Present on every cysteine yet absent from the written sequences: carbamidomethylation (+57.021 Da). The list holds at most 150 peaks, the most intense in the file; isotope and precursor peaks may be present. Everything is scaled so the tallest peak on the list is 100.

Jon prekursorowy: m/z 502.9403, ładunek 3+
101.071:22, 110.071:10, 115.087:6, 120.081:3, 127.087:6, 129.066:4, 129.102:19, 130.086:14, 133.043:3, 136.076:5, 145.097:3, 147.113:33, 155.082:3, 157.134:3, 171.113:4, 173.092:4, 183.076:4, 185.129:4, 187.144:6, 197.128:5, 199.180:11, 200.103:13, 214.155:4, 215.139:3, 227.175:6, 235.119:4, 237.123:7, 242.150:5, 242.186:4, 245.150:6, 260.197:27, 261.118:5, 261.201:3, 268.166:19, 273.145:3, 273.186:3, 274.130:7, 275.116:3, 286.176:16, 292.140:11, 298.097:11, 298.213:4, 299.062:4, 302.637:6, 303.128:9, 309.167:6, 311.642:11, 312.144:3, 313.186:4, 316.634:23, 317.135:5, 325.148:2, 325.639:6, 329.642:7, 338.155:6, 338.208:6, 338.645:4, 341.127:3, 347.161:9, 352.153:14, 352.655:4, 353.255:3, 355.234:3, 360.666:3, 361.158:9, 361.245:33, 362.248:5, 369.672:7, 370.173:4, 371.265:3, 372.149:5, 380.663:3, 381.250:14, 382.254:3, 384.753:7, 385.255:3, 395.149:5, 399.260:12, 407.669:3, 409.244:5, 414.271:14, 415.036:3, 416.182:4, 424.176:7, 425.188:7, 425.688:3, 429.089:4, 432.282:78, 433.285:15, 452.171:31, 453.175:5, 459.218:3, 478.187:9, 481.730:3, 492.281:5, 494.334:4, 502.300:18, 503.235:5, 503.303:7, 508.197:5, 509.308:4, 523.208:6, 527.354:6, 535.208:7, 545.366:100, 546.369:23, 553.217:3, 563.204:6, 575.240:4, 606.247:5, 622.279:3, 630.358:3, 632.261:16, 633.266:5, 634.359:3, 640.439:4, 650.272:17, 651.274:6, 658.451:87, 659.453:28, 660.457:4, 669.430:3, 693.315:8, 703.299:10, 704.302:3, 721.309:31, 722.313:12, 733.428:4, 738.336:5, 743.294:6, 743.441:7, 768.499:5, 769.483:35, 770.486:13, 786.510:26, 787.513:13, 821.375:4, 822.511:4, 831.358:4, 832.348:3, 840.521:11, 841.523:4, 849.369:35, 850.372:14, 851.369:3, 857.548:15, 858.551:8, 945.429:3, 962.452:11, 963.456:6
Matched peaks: 147.113 = y1 +K | 260.197 = y2 +L | 361.245 = y3 +T | 432.282 = y4 +A | 545.366 = y5 +I | 273.186 = y5²⁺ | 658.451 = y6 +L | 786.510 = y7 +Q | 857.548 = y8 +A | 155.082 = b2 +GP | 292.140 = b3 +H | 452.171 = b4 +C | 275.116 = b5²⁺ +P | 650.272 = b6 +T | 325.639 = b6²⁺ | 721.309 = b7 +A | 361.158 = b7²⁺ | 849.369 = b8 +Q | 425.188 = b8²⁺ | 962.452 = b9 +L | 481.730 = b9²⁺ | 129.102 = y1-H2O | 130.086 = y1-NH3 | 242.186 = y2-H2O | 414.271 = y4-H2O | 527.354 = y5-H2O | 640.439 = y6-H2O | 768.499 = y7-H2O | 769.483 = y7-NH3 | 384.753 = y7-H2O²⁺ | 840.521 = y8-NH3 | 274.130 = b3-H2O | 632.261 = b6-H2O | 316.634 = b6-H2O²⁺ | 703.299 = b7-H2O | 352.153 = b7-H2O²⁺ | 831.358 = b8-H2O | 832.348 = b8-NH3 | 416.182 = b8-H2O²⁺ | 945.429 = b9-NH3 | 127.087 = a2 | 424.176 = a4 | 622.279 = a6 | 693.315 = a7 | 821.375 = a8 | 145.097 = int. TA-CO | 157.134 = int. IA-CO | 173.092 = int. TA | 185.129 = int. IA | 187.144 = int. TL-CO | 197.128 = int. TL-H2O | 199.180 = int. LI-CO | 200.103 = int. AQ | 214.155 = int. QL-CO | 215.139 = int. TL | 227.175 = int. LI | 235.119 = int. PH | 242.150 = int. QL | 268.166 = int. IAT-H2O | 286.176 = int. IAT | 298.097 = int. HC | 298.213 = int. LIA | 313.186 = int. AQL | 355.234 = int. QLI | 395.149 = int. PHC | 399.260 = int. LIAT | 101.071 = immonium Q | 110.071 = immonium H | 133.043 = immonium C(cam) | 261.201 = y2 M+1 | 317.135 = b6-H2O²⁺ M+1 | 352.655 = b7-H2O²⁺ M+1 | 362.248 = y3 M+1 | 385.255 = y7-H2O²⁺ M+1 | 425.688 = b8²⁺ M+1 | 433.285 = y4 M+1 | 453.175 = b4 M+1 | 546.369 = y5 M+1 | 633.266 = b6-H2O M+1 | 651.274 = b6 M+1 | 659.453 = y6 M+1 | 660.457 = y6 M+2 | 704.302 = b7-H2O M+1 | 722.313 = b7 M+1 | 770.486 = y7-NH3 M+1 | 787.513 = y7 M+1 | 841.523 = y8-NH3 M+1 | 850.372 = b8 M+1 | 851.369 = b8 M+2 | 858.551 = y8 M+1 | 963.456 = b9 M+1
Proposed peptide: GPHCPTAQLIATLK, 99%
Modifications: only the fixed ones | Matched intensity: 79% | Cleavages seen: 12 of 13 | Neutral mass: 1505.799 Da | Residues whose order the peaks leave open: G1-P2

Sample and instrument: The sample was sourced from Homo sapiens. The sample: clinical group: histologically normal; time: adult; material: platelets; extract: SDS-PAGE gel protein fractionation; method: gel fractionation, LTQ Orbitrap Velos; fraction: 06. Fragmentation technique: HCD.